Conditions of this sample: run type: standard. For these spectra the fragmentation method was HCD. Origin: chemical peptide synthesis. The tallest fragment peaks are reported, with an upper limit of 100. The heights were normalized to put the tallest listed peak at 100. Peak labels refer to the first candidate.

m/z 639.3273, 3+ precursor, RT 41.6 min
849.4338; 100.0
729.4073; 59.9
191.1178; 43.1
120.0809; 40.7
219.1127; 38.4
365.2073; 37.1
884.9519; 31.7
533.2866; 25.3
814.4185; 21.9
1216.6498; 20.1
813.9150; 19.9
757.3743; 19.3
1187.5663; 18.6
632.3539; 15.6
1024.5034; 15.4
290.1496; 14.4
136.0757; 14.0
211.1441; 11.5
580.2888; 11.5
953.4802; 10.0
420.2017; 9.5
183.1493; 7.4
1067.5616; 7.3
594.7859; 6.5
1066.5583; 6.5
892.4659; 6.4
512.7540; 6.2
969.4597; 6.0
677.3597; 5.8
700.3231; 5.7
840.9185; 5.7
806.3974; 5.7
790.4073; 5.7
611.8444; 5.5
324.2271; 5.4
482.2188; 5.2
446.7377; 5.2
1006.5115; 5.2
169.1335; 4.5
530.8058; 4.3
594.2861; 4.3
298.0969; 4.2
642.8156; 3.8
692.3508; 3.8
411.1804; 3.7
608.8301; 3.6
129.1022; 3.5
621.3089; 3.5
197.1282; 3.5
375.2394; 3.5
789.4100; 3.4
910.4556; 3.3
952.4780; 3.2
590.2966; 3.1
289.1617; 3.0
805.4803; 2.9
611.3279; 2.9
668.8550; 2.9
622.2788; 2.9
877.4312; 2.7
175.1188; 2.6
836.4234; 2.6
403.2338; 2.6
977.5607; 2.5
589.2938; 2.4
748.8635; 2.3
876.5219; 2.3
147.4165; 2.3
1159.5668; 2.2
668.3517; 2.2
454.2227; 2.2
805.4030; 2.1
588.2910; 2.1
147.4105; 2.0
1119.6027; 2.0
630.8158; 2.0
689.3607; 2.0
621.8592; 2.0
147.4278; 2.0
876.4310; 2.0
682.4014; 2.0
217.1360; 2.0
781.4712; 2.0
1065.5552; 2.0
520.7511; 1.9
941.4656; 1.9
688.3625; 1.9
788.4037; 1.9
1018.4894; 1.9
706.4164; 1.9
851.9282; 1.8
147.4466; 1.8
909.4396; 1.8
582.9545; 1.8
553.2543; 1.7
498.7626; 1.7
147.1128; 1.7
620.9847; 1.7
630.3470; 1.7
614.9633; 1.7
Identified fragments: {"175.1188": "y1 +R", "289.1617": "y2 +N", "420.2017": "y3 +M", "533.2866": "y4 +I", "632.3539": "y5 +V", "729.4073": "y6 +P", "365.2073": "y6 2+", "892.4659": "y7 +Y", "446.7377": "y7 2+", "1006.5115": "y8 +N", "1119.6027": "y9 +L", "1216.6498": "y10 +P", "608.8301": "y10 2+", "677.3597": "y11 2+ +H", "757.3743": "y12 2+ +C[+57.0215]", "813.9150": "y13 2+ +I", "849.4338": "y14 2+ +A", "884.9519": "y15 2+ +A", "219.1127": "b2 +FA", "290.1496": "b3 +A", "403.2338": "b4 +I", "700.3231": "b6 +C[+57.0215]H", "910.4556": "b8 +PL", "1024.5034": "b9 +N", "512.7540": "b9 2+", "1187.5663": "b10 +Y", "594.2861": "b10 2+", "642.8156": "b11 2+ +P", "692.3508": "b12 2+ +V", "748.8635": "y12-NH3 2+", "840.9185": "y14-NH3 2+", "876.4310": "y15-NH3 2+", "805.4030": "b14-H2O 2+", "191.1178": "a2", "375.2394": "a4", "1159.5668": "a10", "169.1335": "int(PV-CO)", "183.1493": "int(PL-CO)", "197.1282": "int(PV)", "211.1441": "int(PL)", "298.0969": "int(C[+57.0215]H)", "411.1804": "int(IC[+57.0215]H)", "482.2188": "int(AIC[+57.0215]H)", "120.0809": "F immonium", "136.0757": "Y immonium", "814.4185": "y13 2+ 13C"}
Matches:
- FAAIC[+57.0215]HPLNYPVIMNR	99%
Mods: carbamidomethylation on C5
Formula: C87H134N24O21S2
Precursor error: +0.2 ppm
Order not shown by the fragments: none